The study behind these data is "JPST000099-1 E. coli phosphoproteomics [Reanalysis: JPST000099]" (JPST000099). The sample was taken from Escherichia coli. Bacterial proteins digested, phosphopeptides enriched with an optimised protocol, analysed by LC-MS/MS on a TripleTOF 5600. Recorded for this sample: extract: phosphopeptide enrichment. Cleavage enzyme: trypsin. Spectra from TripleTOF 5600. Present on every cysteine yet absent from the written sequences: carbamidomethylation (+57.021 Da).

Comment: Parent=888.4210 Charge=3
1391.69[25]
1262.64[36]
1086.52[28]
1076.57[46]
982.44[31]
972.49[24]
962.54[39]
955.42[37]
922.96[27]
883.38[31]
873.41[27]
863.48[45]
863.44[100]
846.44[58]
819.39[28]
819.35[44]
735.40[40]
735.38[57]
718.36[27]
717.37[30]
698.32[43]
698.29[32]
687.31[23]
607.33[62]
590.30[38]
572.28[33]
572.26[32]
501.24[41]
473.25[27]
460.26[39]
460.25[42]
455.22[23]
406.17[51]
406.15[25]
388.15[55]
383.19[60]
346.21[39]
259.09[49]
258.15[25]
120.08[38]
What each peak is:
y3	346.21
y4	460.25
y5	607.33
y6	735.38
y7	863.44
y9	1076.57
y11	1262.64
y12	1391.69
y17++	922.96
b2	259.09
b3	406.17
b7	819.35
b10	1086.52
y2-NH3	258.15
y5-NH3	590.30
y6-NH3	718.36
y8-NH3++	473.25
b3-H2O	388.15
b4-H2O	501.24
b5-H2O	572.28
b6-H2O	687.31
b9-H2O	955.42
Candidate: EEFLADNPGIDAEDANVQQFNAQK - 90%
PTMs: none
Elemental formula: C114H171N31O43
Precursor mass error: +9.9 ppm
Bond coverage: 12 of 23
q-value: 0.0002
Source protein: Acidic protein MsyB (msyB, P25738)
Location: 16-39
Organism: Escherichia coli
Order not fixed by the main ion series: L4-N7, P8-I10, D11-A12, D14-A15, N16-V17, A22-K24